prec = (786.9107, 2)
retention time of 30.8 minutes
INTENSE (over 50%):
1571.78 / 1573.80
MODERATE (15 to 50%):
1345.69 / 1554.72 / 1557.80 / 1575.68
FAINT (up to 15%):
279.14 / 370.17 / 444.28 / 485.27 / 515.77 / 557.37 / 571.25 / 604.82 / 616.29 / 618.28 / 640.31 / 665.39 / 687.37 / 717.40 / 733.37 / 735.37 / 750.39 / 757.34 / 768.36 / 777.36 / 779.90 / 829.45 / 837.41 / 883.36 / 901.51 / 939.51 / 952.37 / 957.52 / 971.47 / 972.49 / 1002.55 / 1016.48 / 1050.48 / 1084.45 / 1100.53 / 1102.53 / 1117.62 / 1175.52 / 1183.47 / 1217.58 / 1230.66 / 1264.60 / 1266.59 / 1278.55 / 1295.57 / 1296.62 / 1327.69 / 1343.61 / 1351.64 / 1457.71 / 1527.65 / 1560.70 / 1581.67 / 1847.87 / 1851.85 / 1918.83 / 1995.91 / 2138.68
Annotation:
1345.69 y13
1327.69 y13-H2O
768.36 b8-NH3
1230.66 y12
717.40 y6
901.51 y8
1002.55 y9
557.37 y5
571.25 b6
444.28 y4
What it could be:
  NIDGGNTLAC(cam)LSPIK	99%
Formula: C66H113N19O23S
Theoretical neutral mass: 1571.7977 Da
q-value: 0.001
Observed mass: 1571.807 Da
Cleavage: one end was not made by the enzyme
Order taken from the database: N1-I2, G4-N6, L8-A9, S12-K15

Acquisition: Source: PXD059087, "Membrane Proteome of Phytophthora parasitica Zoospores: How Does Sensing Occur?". The sample was taken from Phytophthora nicotianae. The sample: material: zoospore flagella membrane fraction; time: zoospore stage; medium: V8 liquid medium, then 2% water agar for 7 days, zoospores released in water; extract: membrane-enriched (Mem-PER), SDS-PAGE gel band in-gel tryptic digest. For digestion, trypsin was used. Spectrometer: timsTOF Pro.